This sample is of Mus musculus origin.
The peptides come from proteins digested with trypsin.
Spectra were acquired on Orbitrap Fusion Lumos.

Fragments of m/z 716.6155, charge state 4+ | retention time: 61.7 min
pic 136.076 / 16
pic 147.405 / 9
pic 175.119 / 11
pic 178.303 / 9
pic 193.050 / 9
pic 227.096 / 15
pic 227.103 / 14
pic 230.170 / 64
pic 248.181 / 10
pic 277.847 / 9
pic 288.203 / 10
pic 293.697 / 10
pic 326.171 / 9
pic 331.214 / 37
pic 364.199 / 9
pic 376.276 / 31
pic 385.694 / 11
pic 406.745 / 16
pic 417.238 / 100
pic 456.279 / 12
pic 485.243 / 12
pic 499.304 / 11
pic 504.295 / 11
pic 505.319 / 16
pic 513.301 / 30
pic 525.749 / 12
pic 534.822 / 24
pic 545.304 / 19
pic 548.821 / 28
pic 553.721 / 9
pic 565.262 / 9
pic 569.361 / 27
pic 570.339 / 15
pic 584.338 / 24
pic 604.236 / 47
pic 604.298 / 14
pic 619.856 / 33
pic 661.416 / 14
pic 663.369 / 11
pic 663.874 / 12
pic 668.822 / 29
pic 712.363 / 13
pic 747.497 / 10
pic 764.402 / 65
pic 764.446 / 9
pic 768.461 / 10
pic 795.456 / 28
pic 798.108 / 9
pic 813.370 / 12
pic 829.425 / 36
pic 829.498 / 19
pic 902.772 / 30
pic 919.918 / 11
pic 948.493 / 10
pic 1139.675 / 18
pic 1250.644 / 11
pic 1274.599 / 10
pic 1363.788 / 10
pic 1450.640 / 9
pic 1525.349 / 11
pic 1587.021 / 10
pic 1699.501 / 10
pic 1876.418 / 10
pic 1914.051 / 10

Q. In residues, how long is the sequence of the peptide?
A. Residues: 22.

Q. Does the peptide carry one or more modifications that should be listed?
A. Yes, this peptide has a TMT 6/10/11-plex tag on the N-terminus, carbamidomethylation on C16 and a TMT 6/10/11-plex tag on K22.

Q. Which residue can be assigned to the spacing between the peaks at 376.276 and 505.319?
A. The residue mass of glutamate (E) is 129.043, which matches the gap of 129.043.

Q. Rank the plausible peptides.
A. [TMT6plex]-TVRPEVNAAASSDEVC[Carbamidomethyl]DGDREK[TMT6plex]
Certainty: 0.99
Alternative assignments: none

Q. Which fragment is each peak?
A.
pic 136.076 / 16 ?
pic 147.405 / 9 ?
pic 175.119 / 11 ?
pic 178.303 / 9 ?
pic 193.050 / 9 ?
pic 227.096 / 15 ?
pic 227.103 / 14 int. PE
pic 230.170 / 64 cleaved tag
pic 248.181 / 10 ?
pic 277.847 / 9 ?
pic 288.203 / 10 ?
pic 293.697 / 10 b3++
pic 326.171 / 9 int. PEV
pic 331.214 / 37 b1+
pic 364.199 / 9 ?
pic 376.276 / 31 y1+
pic 385.694 / 11 ?
pic 406.745 / 16 b5++
pic 417.238 / 100 y5++
pic 456.279 / 12 b6++
pic 485.243 / 12 ?
pic 499.304 / 11 ?
pic 504.295 / 11 b7-H2O++
pic 505.319 / 16 y2+
pic 513.301 / 30 b7++
pic 525.749 / 12 ?
pic 534.822 / 24 ?
pic 545.304 / 19 ?
pic 548.821 / 28 b8++
pic 553.721 / 9 ?
pic 565.262 / 9 ?
pic 569.361 / 27 b3-NH3+
pic 570.339 / 15 ?
pic 584.338 / 24 b9++
pic 604.236 / 47 ?
pic 604.298 / 14 y8++
pic 619.856 / 33 b10++
pic 661.416 / 14 y3+
pic 663.369 / 11 b11++
pic 663.874 / 12 b11++ isotope
pic 668.822 / 29 y9++
pic 712.363 / 13 ?
pic 747.497 / 10 ?
pic 764.402 / 65 b13++
pic 764.446 / 9 ?
pic 768.461 / 10 ?
pic 795.456 / 28 b5-NH3+
pic 798.108 / 9 ?
pic 813.370 / 12 y12++
pic 829.425 / 36 ?
pic 829.498 / 19 ?
pic 902.772 / 30 ?
pic 919.918 / 11 y15++
pic 948.493 / 10 y6+
pic 1139.675 / 18 ?
pic 1250.644 / 11 ?
pic 1274.599 / 10 ?
pic 1363.788 / 10 ?
pic 1450.640 / 9 ?
pic 1525.349 / 11 ?
pic 1587.021 / 10 ?
pic 1699.501 / 10 ?
pic 1876.418 / 10 ?
pic 1914.051 / 10 ?

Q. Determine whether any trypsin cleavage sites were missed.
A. 1, namely after R20.